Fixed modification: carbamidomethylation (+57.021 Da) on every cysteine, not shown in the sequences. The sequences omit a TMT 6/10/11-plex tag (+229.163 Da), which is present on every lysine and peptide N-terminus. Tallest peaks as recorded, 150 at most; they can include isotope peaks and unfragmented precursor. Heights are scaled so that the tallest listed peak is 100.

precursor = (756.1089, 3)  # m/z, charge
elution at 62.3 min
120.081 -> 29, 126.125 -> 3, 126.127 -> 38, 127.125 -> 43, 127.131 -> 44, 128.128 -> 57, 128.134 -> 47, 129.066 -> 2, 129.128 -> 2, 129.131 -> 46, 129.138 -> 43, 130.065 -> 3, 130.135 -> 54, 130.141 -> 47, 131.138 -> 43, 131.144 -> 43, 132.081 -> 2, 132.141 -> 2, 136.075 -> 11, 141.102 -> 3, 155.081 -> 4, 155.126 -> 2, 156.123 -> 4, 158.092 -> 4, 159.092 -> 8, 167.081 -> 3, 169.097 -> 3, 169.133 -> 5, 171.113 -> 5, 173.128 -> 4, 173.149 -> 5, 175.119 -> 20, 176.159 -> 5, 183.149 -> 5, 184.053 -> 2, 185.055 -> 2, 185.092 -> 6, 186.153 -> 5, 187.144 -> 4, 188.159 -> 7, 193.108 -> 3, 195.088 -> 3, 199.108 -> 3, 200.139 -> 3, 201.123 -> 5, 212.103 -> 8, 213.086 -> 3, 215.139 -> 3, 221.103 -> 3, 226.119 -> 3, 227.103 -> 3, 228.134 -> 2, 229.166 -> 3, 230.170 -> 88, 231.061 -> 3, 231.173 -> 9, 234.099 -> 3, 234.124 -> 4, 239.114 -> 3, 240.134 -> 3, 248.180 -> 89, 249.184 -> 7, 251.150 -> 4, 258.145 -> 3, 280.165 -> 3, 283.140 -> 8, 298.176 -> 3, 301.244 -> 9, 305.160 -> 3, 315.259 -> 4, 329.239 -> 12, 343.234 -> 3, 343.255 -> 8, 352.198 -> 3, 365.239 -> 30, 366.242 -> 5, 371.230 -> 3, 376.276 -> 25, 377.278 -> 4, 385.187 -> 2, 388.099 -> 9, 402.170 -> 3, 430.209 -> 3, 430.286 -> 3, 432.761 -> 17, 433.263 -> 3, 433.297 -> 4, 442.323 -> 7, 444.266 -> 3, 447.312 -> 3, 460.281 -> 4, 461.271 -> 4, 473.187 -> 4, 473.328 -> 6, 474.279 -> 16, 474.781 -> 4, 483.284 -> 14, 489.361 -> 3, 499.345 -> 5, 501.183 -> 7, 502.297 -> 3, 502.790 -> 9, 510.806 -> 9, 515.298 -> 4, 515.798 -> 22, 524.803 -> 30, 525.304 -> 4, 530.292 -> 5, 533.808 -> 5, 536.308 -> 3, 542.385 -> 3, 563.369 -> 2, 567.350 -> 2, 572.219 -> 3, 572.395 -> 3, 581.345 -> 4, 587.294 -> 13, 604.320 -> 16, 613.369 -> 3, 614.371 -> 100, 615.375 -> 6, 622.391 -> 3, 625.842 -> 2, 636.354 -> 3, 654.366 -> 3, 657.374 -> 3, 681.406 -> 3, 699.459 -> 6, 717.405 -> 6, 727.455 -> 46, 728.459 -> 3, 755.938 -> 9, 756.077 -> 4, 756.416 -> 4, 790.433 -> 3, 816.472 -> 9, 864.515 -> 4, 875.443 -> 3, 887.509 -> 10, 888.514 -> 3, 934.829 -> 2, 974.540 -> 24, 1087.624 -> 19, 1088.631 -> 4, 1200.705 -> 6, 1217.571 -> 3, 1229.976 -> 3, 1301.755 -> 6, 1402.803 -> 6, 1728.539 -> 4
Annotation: 175.119 y(1) | 604.320 y(5) | 717.405 y(6) | 816.472 y(7) | 887.509 y(8) | 974.540 y(9) | 1087.624 y(10) | 1200.705 y(11) | 1301.755 y(12) | 1402.803 y(13) | 329.239 b(1) | 442.323 b(2) | 499.345 b(3) | 614.371 b(4) | 727.455 b(5) | 864.515 b(6) | 432.761 b(6)(2+) | 483.284 b(7)(2+) | 533.808 b(8)(2+) | 158.092 y(1)-NH3 | 305.160 y(2)-NH3 | 587.294 y(5)-NH3 | 474.279 b(7)-H2O(2+) | 524.803 b(8)-H2O(2+) | 581.345 b(9)-H2O(2+) | 681.406 b(11)-H2O(2+) | 301.244 a(1) | 699.459 a(5) | 171.113 int LG | 173.128 int LS-CO | 187.144 int TL-CO | 201.123 int LS | 212.103 int PN | 215.139 int TL | 221.103 int HT-H2O | 239.114 int HT | 240.134 int SAV-H2O | 251.150 int IH | 258.145 int SAV | 283.140 int PNA | 352.198 int IHT | 371.230 int LSAV | 430.209 int PNAF | 120.081 Imm-F | 230.170 whole tag | 126.125 reporter | 126.127 reporter | 127.125 reporter | 127.131 reporter | 128.128 reporter | 128.134 reporter | 129.128 reporter | 129.131 reporter | 129.138 reporter | 130.135 reporter | 130.141 reporter | 131.138 reporter | 131.144 reporter | 132.141 reporter+i | 231.173 whole tag+i | 433.263 b(6)(2+)+i | 474.781 b(7)-H2O(2+)+i | 525.304 b(8)-H2O(2+)+i | 615.375 b(4)+i | 728.459 b(5)+i | 888.514 y(8)+i | 1088.631 y(10)+i
Sequence: VLGDIHTTLLSAVIPNAFR [0.99]
Mass error: +0.0 ppm
Share of listed intensity explained: 71%
Backbone bonds with an ion: 15 of 18
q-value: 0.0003
Protein match: Ganglioside-induced differentiation-associated protein 1-like 1 (Gdap1l1, B4F774)
Position in protein: 324-342
Organism: Rattus norvegicus
Neutral mass: 2265.305 Da

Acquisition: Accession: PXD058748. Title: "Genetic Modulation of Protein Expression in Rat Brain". The origin of the sample is Rattus norvegicus. Enzyme: trypsin. Spectra were recorded on Orbitrap Fusion using HCD fragmentation.